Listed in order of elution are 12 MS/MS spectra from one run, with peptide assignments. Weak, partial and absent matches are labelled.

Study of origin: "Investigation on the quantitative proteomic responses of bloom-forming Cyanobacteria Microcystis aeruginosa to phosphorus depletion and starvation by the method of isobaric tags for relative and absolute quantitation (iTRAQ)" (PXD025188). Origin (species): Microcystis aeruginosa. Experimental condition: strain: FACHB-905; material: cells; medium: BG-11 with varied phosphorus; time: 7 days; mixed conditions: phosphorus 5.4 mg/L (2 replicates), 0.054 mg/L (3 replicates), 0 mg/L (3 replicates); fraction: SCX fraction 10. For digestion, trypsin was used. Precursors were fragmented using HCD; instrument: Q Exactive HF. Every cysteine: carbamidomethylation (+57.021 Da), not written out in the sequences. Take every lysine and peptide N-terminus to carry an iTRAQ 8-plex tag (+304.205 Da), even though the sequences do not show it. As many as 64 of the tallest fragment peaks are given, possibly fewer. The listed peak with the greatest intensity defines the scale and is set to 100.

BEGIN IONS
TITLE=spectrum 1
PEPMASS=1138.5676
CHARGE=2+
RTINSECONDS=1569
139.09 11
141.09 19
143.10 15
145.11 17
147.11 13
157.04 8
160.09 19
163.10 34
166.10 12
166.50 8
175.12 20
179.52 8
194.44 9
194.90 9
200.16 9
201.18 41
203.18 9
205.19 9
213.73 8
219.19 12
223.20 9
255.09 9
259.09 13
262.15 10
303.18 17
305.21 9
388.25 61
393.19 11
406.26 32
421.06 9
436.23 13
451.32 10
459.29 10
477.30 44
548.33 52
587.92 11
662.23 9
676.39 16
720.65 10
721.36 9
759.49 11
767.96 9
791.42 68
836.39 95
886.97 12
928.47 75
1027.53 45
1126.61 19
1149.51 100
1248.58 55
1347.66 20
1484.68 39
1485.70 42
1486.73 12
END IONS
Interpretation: TAAQDHVVPTDLSNEMSR as its M+1 isotope
Conf.: 99%
Alternative assignments: nothing close
Chemical formula: C87[13C]7H155N28[15N]O34S; Calculated monoisotopic mass: 2274.1217 Da; Explained intensity: 54%; Species: Microcystis aeruginosa
Matched peaks: 175.12 [y1], 262.15 [y2], 393.19 [y3], 406.26 [b1], 459.29 [b2-H2O], 477.30 [b2], 548.33 [b3], 676.39 [b4], 791.42 [b5], 836.39 [y7], 928.47 [b6], 1027.53 [b7], 1126.61 [b8], 1149.51 [y10], 1248.58 [y11], 1347.66 [y12]

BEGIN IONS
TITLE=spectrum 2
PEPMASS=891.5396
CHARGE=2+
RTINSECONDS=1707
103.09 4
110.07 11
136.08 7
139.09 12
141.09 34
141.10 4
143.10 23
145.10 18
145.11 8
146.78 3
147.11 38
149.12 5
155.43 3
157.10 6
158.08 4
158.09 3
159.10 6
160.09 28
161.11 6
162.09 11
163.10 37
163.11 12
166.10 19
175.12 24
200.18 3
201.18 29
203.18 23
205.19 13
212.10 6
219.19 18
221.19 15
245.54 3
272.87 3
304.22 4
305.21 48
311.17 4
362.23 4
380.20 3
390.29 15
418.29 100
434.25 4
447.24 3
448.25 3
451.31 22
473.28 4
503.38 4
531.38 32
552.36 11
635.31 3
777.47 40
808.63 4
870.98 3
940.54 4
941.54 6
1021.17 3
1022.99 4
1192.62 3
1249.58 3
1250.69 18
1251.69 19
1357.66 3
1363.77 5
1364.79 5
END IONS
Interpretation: ILPGGVYPQTK as its M+1 isotope
Conf.: 99%
Alternative assignments: nothing close
Chemical formula: C69[13C]14H137N19[15N]2O21; Calculated monoisotopic mass: 1780.0708 Da; Explained intensity: 41%; Species: Microcystis aeruginosa
Matched peaks: 136.08 [Imm-Y], 212.10 [internal-PGG], 305.21 [whole tag], 390.29 [a1], 418.29 [b1], 451.31 [y1], 503.38 [a2], 531.38 [b2], 552.36 [y2], 777.47 [y4], 940.54 [y5], 941.54 [y5 isotope], 1250.69 [y9], 1251.69 [y9 isotope], 1363.77 [y10]

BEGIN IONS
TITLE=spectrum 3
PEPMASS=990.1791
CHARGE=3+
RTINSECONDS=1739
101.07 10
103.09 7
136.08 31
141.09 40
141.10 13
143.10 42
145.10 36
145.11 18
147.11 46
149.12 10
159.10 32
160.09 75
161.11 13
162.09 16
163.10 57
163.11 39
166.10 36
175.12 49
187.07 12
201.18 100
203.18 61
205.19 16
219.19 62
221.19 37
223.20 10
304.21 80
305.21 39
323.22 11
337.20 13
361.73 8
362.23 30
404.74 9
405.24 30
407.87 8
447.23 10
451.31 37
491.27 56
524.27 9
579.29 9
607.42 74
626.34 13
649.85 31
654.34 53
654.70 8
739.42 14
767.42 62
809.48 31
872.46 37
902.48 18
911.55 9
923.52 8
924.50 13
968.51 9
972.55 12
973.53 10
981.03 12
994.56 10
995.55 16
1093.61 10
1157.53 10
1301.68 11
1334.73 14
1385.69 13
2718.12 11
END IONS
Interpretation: GEYLSSSQLDALSAM(ox)VADSN(deam)KR as its M+1 isotope
Conf.: 85%
Alternative assignments: GEYLSSSQ(deam)LDALSAM(ox)VADSN(deam)KR [5%]
Chemical formula: C111[13C]14H207N33[15N]2O45S; Calculated monoisotopic mass: 2966.5116 Da; Explained intensity: 34%; Species: Microcystis aeruginosa
Matched peaks (best match): 101.07 [Imm-Q], 136.08 [Imm-Y], 175.12 [y1], 304.21 [y2²⁺], 361.73 [y3²⁺], 362.23 [b1], 405.24 [y4²⁺], 491.27 [b2], 607.42 [y2], 626.34 [a3], 654.34 [b3], 739.42 [a4], 767.42 [b4], 809.48 [y4], 924.50 [y5], 968.51 [parent-CH4SO³⁺], 995.55 [y6]

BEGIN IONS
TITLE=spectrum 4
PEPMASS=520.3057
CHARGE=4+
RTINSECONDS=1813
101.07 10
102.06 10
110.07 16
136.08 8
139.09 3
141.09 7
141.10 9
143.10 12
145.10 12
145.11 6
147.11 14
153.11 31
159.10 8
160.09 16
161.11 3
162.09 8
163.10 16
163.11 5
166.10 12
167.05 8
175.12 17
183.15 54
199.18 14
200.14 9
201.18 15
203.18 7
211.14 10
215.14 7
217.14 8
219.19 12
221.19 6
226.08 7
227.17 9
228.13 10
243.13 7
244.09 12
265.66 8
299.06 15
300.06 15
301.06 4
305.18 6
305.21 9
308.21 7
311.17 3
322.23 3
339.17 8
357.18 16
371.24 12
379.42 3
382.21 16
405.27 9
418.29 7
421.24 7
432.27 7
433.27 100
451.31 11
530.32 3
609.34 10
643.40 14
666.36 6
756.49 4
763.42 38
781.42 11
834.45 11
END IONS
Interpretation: QPIILENLAPGTHTLR as its M+1 isotope
Conf.: 35%
Alternative assignments: nothing close
Matched peaks: 101.07 [Imm-Q], 102.06 [Imm-E], 110.07 [Imm-H], 175.12 [y1], 305.18 [y5-H2O²⁺], 305.21 [whole tag], 371.24 [y3-H2O], 382.21 [y7-H2O²⁺], 405.27 [a1], 433.27 [b1], 530.32 [b2], 609.34 [y5-H2O], 643.40 [b3], 666.36 [y6-H2O], 756.49 [b4], 763.42 [y7-H2O], 781.42 [y7], 834.45 [y8-H2O]

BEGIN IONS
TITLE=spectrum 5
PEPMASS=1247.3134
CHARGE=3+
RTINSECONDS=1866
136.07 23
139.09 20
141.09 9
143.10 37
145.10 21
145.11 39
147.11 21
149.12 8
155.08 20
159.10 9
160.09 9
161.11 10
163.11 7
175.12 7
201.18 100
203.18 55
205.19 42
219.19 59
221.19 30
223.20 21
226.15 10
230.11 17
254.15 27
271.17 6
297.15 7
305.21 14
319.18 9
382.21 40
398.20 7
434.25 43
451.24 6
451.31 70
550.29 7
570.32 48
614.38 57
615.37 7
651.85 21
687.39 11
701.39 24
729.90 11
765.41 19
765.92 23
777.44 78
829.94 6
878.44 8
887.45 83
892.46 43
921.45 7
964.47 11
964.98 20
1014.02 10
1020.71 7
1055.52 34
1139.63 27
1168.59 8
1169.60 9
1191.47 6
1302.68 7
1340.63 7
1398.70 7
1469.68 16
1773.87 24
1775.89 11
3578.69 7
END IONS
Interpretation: ETGKDYVGAEDPGVQSVTQIYN(deam)YYK as its M+2 isotope
Conf.: 90%
Alternative assignments: nothing close
Chemical formula: C147[13C]21H257N38[15N]3O54; Calculated monoisotopic mass: 3736.9240 Da; Explained intensity: 53%; Species: Microcystis aeruginosa
Matched peaks: 136.07 [Imm-Y], 155.08 [internal-PG], 230.11 [internal-TQ], 254.15 [internal-PGV], 305.21 [whole tag], 434.25 [b1], 451.31 [y1], 570.32 [b5²⁺], 614.38 [y2], 651.85 [b6²⁺], 701.39 [b7²⁺], 729.90 [b8²⁺], 765.41 [b9²⁺], 765.92 [b9²⁺ isotope], 777.44 [y3], 829.94 [b10²⁺], 878.44 [b11-H2O²⁺], 887.45 [b11²⁺], 892.46 [y4], 964.47 [b13²⁺], 964.98 [b13²⁺ isotope], 1014.02 [b14²⁺], 1055.52 [y5], 1139.63 [b5], 1168.59 [y6], 1169.60 [y6 isotope], 1302.68 [b6], 1773.87 [b11]

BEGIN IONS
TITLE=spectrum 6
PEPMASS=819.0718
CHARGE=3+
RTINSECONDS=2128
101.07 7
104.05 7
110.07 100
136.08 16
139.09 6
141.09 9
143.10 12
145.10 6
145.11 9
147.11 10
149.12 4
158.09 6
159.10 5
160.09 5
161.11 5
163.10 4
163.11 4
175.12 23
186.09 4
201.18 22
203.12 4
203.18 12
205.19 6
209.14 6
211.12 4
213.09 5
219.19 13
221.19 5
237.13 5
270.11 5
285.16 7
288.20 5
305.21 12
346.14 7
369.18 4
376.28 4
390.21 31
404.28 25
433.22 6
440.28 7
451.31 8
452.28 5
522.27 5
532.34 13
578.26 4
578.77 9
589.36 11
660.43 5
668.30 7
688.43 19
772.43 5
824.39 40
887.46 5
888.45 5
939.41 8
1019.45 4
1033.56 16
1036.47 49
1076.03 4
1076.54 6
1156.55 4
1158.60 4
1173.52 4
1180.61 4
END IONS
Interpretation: VQGVMVDFTHPDGVYDNTR as its M+1 isotope
Conf.: 99%
Alternative assignments: nothing close
Chemical formula: C100[13C]7H164N29[15N]O34S; Calculated monoisotopic mass: 2453.1952 Da; Explained intensity: 65%; Species: Microcystis aeruginosa
Matched peaks: 101.07 [Imm-Q], 104.05 [Imm-M], 110.07 [Imm-H], 136.08 [Imm-Y], 158.09 [y1-NH3], 175.12 [y1], 186.09 [internal-QG], 213.09 [internal-PD], 270.11 [internal-PDG], 285.16 [internal-QGV], 305.21 [whole tag], 346.14 [internal-MVD], 369.18 [internal-PDGV], 376.28 [a1], 390.21 [y3], 404.28 [b1], 532.34 [b2], 578.26 [y10-H2O²⁺], 589.36 [b3], 660.43 [a4], 668.30 [y5], 688.43 [b4], 824.39 [y7], 939.41 [y8], 1019.45 [y9-NH3], 1033.56 [b7], 1036.47 [y9], 1173.52 [y10]

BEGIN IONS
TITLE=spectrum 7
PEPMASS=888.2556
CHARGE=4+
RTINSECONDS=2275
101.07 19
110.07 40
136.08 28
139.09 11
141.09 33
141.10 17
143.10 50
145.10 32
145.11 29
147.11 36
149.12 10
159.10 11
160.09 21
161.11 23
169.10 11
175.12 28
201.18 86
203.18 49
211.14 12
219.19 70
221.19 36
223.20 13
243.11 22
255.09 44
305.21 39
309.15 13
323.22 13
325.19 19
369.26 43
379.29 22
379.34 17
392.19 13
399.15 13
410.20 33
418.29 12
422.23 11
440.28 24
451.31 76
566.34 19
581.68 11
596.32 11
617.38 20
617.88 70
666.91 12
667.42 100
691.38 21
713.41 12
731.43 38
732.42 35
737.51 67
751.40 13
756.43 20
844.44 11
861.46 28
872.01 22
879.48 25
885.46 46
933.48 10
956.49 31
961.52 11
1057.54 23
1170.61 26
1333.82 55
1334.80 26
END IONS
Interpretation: KPGTIEVPPNTPLNQAILTAGDFDK as its M+1 isotope
Conf.: 70%
Alternative assignments: KPGTIEVPPNTPLN(deam)QAILTAGDFDK [15%]
Species: Microcystis aeruginosa
Matched peaks (best match): 101.07 [Imm-Q], 305.21 [whole tag], 309.15 [internal-PPN], 369.26 [b1²⁺], 410.20 [internal-PPNT], 451.31 [y1], 566.34 [y2], 617.88 [b6²⁺], 667.42 [b7²⁺], 713.41 [y3], 737.51 [b1], 872.01 [b11²⁺], 885.46 [y5], 956.49 [y6], 1057.54 [y7], 1170.61 [y8], 1333.82 [b7]

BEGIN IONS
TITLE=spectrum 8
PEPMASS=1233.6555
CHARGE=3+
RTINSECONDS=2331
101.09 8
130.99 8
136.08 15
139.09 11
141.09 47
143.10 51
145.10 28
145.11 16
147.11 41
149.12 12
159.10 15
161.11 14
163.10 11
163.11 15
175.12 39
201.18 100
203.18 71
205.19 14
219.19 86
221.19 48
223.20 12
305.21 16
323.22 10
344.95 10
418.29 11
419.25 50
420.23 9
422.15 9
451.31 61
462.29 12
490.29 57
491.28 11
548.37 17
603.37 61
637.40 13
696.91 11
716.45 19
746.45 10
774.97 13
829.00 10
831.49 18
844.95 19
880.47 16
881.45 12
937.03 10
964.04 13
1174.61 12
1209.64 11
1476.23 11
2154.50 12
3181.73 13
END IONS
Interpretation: NAIIDN(deam)LDYAFTNGIDKDEITNWK as its M+2 isotope
Conf.: 65%
Alternative assignments: NAIIDNLDYAFTN(deam)GIDKDEITNWK as its M+2 isotope [20%]
Species: Microcystis aeruginosa
Matched peaks (best match): 136.08 [Imm-Y], 305.21 [whole tag], 419.25 [b1], 451.31 [y1], 462.29 [a2], 490.29 [b2], 603.37 [b3], 637.40 [y2], 716.45 [b4], 831.49 [b5], 964.04 [y11²⁺], 1174.61 [b8], 1209.64 [y7]

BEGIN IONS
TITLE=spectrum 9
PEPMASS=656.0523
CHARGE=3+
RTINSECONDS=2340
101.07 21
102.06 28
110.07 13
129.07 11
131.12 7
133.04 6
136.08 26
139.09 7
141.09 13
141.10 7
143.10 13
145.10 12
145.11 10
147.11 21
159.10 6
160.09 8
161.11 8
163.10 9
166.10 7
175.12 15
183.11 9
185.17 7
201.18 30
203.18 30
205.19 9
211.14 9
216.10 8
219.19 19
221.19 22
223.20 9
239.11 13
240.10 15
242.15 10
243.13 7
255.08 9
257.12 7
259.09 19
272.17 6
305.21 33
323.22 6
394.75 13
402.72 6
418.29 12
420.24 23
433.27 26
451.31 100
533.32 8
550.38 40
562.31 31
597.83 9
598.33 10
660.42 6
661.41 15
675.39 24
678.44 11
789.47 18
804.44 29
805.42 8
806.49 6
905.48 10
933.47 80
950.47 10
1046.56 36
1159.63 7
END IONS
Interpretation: QELEELIQQVK as its M+1 isotope
Conf.: 99%
Alternative assignments: nothing close
Chemical formula: C73[13C]14H149N21[15N]2O27; Calculated monoisotopic mass: 1964.1404 Da; Explained intensity: 49%; Species: Microcystis aeruginosa
Matched peaks: 101.07 [Imm-Q], 102.06 [Imm-E], 305.21 [whole tag], 433.27 [b1], 451.31 [y1], 550.38 [y2], 562.31 [b2], 660.42 [y3-H2O], 661.41 [y3-NH3], 675.39 [b3], 678.44 [y3], 789.47 [y4-NH3], 804.44 [b4], 806.49 [y4], 905.48 [a5], 933.47 [b5], 1046.56 [b6], 1159.63 [b7]

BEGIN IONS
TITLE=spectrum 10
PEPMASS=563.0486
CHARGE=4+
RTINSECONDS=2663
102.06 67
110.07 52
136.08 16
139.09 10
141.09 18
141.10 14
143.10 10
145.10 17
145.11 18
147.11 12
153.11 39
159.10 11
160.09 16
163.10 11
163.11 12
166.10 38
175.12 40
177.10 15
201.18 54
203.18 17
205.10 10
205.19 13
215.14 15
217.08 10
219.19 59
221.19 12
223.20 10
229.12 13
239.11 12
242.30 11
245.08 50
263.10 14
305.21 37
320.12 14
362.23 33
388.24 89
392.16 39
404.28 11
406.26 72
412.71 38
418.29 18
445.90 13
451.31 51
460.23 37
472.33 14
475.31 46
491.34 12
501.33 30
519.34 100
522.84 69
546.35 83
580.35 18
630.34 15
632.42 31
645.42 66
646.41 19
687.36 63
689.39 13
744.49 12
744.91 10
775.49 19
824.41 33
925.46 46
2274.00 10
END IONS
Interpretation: TLIEGFDEITHGGLPMGR as its M+2 isotope
Conf.: 99%
Alternative assignments: nothing close
Chemical formula: C92[13C]7H159N26[15N]O30S; Calculated monoisotopic mass: 2246.1672 Da; Explained intensity: 37%; Species: Microcystis aeruginosa
Matched peaks: 102.06 [Imm-E], 110.07 [Imm-H], 175.12 [y1], 305.21 [whole tag], 320.12 [internal-GFD], 406.26 [b1], 412.71 [y8²⁺], 460.23 [y4], 491.34 [a2], 501.33 [b2-H2O], 519.34 [b2], 630.34 [y6], 632.42 [b3], 687.36 [y7], 824.41 [y8], 925.46 [y9]

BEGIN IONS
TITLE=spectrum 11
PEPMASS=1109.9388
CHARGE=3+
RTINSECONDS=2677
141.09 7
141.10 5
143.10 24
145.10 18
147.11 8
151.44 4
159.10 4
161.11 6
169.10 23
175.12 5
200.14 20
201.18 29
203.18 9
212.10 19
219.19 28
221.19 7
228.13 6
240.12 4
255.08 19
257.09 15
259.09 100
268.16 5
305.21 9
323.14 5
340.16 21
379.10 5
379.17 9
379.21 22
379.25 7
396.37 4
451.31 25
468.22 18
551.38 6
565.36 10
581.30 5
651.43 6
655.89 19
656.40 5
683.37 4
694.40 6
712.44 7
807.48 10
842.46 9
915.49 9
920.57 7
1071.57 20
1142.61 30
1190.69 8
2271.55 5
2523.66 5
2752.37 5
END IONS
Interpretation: NIFYTGAAPNQQIEPAVTWLLENK as its M+2 isotope
Conf.: 80%
Alternative assignments: NIFYTGAAPN(deam)QQIEPAVTWLLENK as its M+1 isotope [5%]
Species: Microcystis aeruginosa
Matched peaks (best match): 305.21 [whole tag], 451.31 [y1], 565.36 [y2], 694.40 [y3], 807.48 [y4], 842.46 [b4], 920.57 [y5], 1071.57 [b7], 1142.61 [b8]

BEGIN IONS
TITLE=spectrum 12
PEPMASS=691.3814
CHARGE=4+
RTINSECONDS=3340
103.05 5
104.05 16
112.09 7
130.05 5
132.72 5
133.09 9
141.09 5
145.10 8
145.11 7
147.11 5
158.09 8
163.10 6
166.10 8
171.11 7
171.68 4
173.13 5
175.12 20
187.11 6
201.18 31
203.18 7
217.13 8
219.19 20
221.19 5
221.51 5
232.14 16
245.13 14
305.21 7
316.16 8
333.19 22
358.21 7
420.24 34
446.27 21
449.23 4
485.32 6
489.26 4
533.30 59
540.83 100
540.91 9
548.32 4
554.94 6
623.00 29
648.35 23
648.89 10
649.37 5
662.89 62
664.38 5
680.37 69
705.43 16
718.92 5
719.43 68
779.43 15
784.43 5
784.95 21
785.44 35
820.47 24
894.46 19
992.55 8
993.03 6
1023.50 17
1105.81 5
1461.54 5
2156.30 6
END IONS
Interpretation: DIDKPFLMAVEDVFSITGR as its M+1 isotope
Conf.: 99%
Alternative assignments: nothing close
Chemical formula: C111[13C]14H201N29[15N]2O36S; Calculated monoisotopic mass: 2760.4982 Da; Explained intensity: 71%; Species: Microcystis aeruginosa
Matched peaks: 104.05 [Imm-M], 112.09 [Imm-R-NH3], 158.09 [y1-NH3], 171.11 [internal-AV], 175.12 [y1], 217.13 [internal-PF-CO], 232.14 [y2], 245.13 [internal-PF], 305.21 [whole tag], 316.16 [y3-NH3], 333.19 [y3], 358.21 [internal-PFL], 420.24 [b1], 446.27 [y4], 533.30 [y5], 540.83 [b4²⁺], 648.35 [b3], 662.89 [b6²⁺], 680.37 [y6], 719.43 [b7²⁺], 779.43 [y7], 784.95 [b8²⁺], 785.44 [b8²⁺ isotope], 820.47 [b9²⁺], 894.46 [y8], 1023.50 [y9]